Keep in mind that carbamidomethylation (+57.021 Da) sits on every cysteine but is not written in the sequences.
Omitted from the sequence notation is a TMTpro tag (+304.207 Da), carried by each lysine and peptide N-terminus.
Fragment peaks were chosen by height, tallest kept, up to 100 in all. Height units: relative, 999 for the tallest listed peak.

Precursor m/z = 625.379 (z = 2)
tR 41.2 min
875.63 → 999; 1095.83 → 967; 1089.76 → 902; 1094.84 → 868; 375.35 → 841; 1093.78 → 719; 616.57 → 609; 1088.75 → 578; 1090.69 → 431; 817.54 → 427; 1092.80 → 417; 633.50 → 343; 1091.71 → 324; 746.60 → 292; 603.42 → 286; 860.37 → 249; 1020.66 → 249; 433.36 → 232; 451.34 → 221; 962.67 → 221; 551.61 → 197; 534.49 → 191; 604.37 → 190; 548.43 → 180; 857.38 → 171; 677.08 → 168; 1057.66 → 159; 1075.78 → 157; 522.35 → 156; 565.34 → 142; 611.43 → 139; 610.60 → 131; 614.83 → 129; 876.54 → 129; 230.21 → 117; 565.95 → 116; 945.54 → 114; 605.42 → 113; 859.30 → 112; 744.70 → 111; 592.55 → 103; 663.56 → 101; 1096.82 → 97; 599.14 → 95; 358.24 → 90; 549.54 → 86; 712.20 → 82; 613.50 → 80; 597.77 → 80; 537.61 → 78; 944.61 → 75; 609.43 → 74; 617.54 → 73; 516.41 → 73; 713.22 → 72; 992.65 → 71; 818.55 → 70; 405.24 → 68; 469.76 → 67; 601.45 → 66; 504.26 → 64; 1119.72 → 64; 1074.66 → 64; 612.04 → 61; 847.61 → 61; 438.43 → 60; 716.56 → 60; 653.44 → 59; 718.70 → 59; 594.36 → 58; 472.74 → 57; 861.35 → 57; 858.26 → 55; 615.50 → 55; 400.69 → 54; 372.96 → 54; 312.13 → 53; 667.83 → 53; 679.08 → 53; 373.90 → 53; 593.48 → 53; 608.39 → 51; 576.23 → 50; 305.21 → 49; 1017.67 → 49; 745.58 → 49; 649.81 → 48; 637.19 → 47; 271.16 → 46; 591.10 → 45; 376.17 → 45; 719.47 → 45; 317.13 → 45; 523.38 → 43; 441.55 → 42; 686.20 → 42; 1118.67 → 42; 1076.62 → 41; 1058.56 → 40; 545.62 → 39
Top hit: QTVLESIR
Certainty: 99%
Chemical formula: C48[13C]7H97N13[15N]2O17; Monoisotopic mass: 1248.7362 Da; Share of listed intensity explained: 31%; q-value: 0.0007
Identified fragments: {"y3": 375.35, "y3 isotope": 376.17, "b1": 433.36, "b2-H2O": 516.41, "b2": 534.49, "b3-H2O": 615.50, "p-H2O^2+": 616.57, "b3": 633.50, "y6": 716.56, "b4": 746.60, "y7": 817.54, "y7 isotope": 818.55, "a5": 847.61, "b5": 875.63, "b5 isotope": 876.54, "b6-H2O": 944.61, "b6-NH3": 945.54, "b6": 962.67, "b7-H2O": 1057.66, "b7-H2O isotope": 1058.56, "b7": 1075.78, "b7 isotope": 1076.62}

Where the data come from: Sample: Homo sapiens. The study maps protein targets of stereochemically defined, alkyne-tagged tryptoline acrylamide electrophiles (stereoprobes) in human cancer cells. It combines protein-directed and cysteine-directed activity-based protein profiling of compound-treated cells. Each run appears to combine several compound treatments in one multiplexed sample. Recorded for this sample: strain: Ramos; material: cells. Proteins were proteolysed with trypsin. Fragmentation technique: CID. Fragment m/z values are accurate only to about 0.5.